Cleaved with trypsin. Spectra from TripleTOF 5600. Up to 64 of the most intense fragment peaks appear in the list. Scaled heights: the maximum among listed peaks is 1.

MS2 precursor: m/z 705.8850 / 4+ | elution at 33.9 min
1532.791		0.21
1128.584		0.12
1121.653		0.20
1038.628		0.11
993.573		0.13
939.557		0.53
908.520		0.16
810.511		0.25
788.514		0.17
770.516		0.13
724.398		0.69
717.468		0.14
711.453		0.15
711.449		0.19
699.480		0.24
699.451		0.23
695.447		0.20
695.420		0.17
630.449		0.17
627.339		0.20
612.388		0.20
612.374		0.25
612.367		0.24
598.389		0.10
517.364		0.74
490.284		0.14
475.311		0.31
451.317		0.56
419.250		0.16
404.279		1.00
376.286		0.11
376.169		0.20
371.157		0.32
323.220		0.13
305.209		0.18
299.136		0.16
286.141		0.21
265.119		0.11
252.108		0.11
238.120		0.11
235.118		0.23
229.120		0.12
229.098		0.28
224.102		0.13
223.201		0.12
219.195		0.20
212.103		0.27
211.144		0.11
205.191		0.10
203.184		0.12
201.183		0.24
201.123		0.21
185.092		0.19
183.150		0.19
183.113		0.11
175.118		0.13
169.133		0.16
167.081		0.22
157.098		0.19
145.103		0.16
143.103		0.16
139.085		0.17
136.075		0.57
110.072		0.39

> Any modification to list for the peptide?
Yes, record an iTRAQ 8-plex tag on the N-terminus and an iTRAQ 8-plex tag on K20.

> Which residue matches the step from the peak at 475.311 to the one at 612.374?
Between the peaks lies a gap of 137.063, matching histidine (H), for which the residue mass is 137.059.

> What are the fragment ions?
mz,ion
451.317,y1 +K[iTRAQ8plex]
598.389,y2 +F
695.447,y3 +P
993.573,y6 +PNS
475.311,b2 +[iTRAQ8plex]-GL
612.374,b3 +H
711.449,b4 +V
810.511,b5 +V
939.557,b6 +E
1038.628,b7 +V
1532.791,b11
1121.653,b8-H2O
299.136,int PNS
110.072,immonium H
136.075,immonium Y

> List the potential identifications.
[iTRAQ8plex]-GLHVVEVTYDDVPVPNSPFK[iTRAQ8plex]
Confidence in the match: 0.99